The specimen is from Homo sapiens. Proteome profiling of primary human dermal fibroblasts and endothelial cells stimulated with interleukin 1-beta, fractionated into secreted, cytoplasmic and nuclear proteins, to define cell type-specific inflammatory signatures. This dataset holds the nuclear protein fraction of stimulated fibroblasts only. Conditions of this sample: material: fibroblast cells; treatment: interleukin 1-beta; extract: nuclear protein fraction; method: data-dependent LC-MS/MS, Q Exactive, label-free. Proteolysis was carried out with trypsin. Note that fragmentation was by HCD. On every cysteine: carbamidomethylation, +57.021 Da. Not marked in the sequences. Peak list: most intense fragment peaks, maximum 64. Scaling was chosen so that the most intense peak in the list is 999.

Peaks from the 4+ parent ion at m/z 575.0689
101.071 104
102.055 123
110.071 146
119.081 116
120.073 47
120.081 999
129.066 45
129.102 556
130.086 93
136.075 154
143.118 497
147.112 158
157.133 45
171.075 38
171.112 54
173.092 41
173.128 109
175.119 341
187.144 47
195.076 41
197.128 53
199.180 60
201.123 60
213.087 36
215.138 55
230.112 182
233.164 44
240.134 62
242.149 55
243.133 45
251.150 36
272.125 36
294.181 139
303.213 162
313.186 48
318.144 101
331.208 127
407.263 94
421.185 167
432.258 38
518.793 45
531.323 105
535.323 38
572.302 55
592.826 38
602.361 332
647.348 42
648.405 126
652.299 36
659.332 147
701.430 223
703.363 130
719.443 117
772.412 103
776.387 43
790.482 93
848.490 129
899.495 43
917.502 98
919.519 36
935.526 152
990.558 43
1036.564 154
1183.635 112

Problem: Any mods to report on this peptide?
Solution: Nope.

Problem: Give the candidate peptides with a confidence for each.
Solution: LSKENSLITQFTSFVAVEKR (confident)

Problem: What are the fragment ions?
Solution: y1+ 175.119, y2+ 303.213, y3+ 432.258, y4+ 531.323, y5+ 602.361, y6+ 701.430, y7+ 848.490, y8+ 935.526, y9+ 1036.564, y9++ 518.793, y10+ 1183.635, b2+ 201.123, b5+ 572.302, b6+ 659.332, b7+ 772.412, y11-H2O++ 647.348, a2+ 173.128, int. VA-CO 143.118, int. VA 171.112, int. IT-CO 187.144, int. IT-H2O 197.128, int. IT 215.138, int. TQ 230.112, immonium Q 101.071, immonium E 102.055, immonium F 120.081

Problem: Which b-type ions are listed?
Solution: b2, b5, b6 and b7.

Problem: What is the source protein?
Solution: Protein mono-ADP-ribosyltransferase PARP4 (PARP4, Q9UKK3), residues 1162 to 1181.